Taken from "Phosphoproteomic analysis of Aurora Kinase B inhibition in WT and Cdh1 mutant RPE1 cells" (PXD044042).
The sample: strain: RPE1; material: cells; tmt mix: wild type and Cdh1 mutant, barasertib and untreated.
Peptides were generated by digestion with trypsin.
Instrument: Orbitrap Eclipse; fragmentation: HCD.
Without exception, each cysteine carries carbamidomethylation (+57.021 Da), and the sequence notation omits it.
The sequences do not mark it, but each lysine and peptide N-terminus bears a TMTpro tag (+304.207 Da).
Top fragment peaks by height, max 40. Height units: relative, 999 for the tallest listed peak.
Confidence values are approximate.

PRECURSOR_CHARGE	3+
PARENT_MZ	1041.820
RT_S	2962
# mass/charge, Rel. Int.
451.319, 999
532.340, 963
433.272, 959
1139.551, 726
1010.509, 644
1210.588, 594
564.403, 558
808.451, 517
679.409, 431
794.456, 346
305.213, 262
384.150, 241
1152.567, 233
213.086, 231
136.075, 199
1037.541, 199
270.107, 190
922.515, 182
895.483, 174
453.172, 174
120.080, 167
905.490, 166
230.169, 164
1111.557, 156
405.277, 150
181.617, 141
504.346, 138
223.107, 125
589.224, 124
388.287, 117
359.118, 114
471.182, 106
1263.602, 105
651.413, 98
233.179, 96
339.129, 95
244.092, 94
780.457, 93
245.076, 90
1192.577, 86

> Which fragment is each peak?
[(120.08, "imm. F"), (136.08, "imm. Y"), (213.09, "PD internal"), (244.09, "QD internal"), (245.08, "DE internal"), (270.11, "PDG internal"), (305.21, "intact tag"), (359.12, "QDD internal"), (384.15, "PDGN internal"), (405.28, "a1"), (433.27, "b1"), (451.32, "y1"), (471.18, "PDGNS internal"), (504.35, "a2"), (532.34, "b2"), (564.40, "y2"), (651.41, "a3"), (679.41, "b3"), (780.46, "a4"), (794.46, "y4"), (808.45, "b4"), (895.48, "b5"), (905.49, "y5-NH3"), (922.52, "y5"), (1010.51, "b6"), (1037.54, "y6"), (1111.56, "a7"), (1139.55, "b7"), (1152.57, "y7"), (1192.58, "b8-H2O"), (1210.59, "b8"), (1263.60, "y8-NH3")]

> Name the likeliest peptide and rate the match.
QVFESDEAPDGNSYQDDQDDLK (confidence 99%)

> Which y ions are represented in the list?
y1, y2, y4, y5, y6 and y7.

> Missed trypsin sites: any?
No site was missed.

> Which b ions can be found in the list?
b1, b2, b3, b4, b5, b6, b7 and b8.

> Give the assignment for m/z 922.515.
The identity of the m/z 922.515 peak is y5: the last 5 residues (QDDLK), charge 1+.